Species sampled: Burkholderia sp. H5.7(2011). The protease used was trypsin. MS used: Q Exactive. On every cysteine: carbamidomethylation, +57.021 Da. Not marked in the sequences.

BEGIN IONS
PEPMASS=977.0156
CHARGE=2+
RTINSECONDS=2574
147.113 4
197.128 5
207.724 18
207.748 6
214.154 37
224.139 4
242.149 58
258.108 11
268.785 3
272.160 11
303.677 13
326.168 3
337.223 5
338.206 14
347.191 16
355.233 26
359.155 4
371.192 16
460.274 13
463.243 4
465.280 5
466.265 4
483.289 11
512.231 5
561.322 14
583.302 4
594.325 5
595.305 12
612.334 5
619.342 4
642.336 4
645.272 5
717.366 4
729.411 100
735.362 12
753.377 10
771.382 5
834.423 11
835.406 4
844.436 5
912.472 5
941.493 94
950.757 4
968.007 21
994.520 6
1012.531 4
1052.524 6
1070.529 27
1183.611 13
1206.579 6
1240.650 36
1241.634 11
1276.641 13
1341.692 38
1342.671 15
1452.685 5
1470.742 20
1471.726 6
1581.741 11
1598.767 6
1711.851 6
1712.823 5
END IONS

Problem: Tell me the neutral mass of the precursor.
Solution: Computed: 1952.017 Da. Method: (m/z − 1.00728) × 2.

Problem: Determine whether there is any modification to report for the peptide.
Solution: No, nothing to report.

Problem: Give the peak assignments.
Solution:
| m/z | ion |
|---|---|
| 147.113 | y1 |
| 214.154 | a2 |
| 224.139 | b2-H2O |
| 242.149 | b2 |
| 258.108 | internal QE |
| 272.160 | internal TGL |
| 337.223 | b3-H2O |
| 338.206 | b3-NH3 |
| 347.191 | y3 |
| 355.233 | b3 |
| 359.155 | internal QET |
| 371.192 | internal LQE |
| 460.274 | y4 |
| 465.280 | b4-H2O |
| 466.265 | b4-NH3 |
| 483.289 | b4 |
| 561.322 | y5 |
| 583.302 | y11-H2O 2+ |
| 594.325 | b5-H2O |
| 595.305 | b5-NH3 |
| 612.334 | b5 |
| 729.411 | y7 |
| 753.377 | b7-NH3 |
| 844.436 | y8 |
| 941.493 | y9 |
| 968.007 | p-H2O 2+ |
| 994.520 | b9-H2O |
| 1012.531 | b9 |
| 1052.524 | y10-H2O |
| 1070.529 | y10 |
| 1183.611 | y11 |
| 1206.579 | b11-H2O |
| 1240.650 | y12 |
| 1341.692 | y13 |
| 1470.742 | y14 |
| 1581.741 | y15-NH3 |
| 1598.767 | y15 |
| 1711.851 | y16 |

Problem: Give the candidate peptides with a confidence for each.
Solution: QILQETGLEPDPATLAEK
Certainty: very strong

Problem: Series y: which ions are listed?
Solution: y1, y3, y4, y5, y7, y8, y9, y10, y11, y12, y13, y14, y15 and y16.

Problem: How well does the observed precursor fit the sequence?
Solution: m/z (calc) = 977.0124; error = +3.3 ppm.

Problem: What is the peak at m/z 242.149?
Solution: The ion at m/z 242.149 is b2, corresponding to the first 2 residues (QI), charge 1+.

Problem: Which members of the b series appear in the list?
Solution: b2, b3, b4, b5 and b9.